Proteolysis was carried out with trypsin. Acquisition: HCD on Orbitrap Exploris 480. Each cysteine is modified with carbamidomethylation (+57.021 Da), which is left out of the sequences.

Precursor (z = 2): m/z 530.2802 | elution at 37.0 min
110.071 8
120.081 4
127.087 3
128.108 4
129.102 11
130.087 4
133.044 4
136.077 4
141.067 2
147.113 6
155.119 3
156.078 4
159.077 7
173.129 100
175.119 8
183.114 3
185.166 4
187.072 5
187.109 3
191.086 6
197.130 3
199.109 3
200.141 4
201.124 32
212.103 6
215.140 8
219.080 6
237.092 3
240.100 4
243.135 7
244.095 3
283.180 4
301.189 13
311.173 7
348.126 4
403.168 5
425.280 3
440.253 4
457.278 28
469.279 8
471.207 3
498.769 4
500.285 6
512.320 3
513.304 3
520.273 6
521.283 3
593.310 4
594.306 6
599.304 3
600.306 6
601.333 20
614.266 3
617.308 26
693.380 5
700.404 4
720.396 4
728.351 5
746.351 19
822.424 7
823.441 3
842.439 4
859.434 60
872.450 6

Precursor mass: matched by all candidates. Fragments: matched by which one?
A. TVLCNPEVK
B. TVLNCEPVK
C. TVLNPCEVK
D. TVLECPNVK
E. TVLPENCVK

Candidate D. For the b and y ions, the match counts are 4 for A, 4 for B, 4 for C, 6 for D and 4 for E.

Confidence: confident
Explained peaks:
147.113,y1 +K
457.278,y4 +PNV
617.308,y5 +C
746.351,y6 +E
859.434,y7 +L
201.124,b2 +TV
129.102,y1-H2O
130.087,y1-NH3
440.253,y4-NH3
183.114,b2-H2O
173.129,a2
212.103,int(PN)
215.140,int(LE-CO)
243.135,int(LE)
311.173,int(PNV)
403.168,int(LEC)
133.044,imm. C(cam)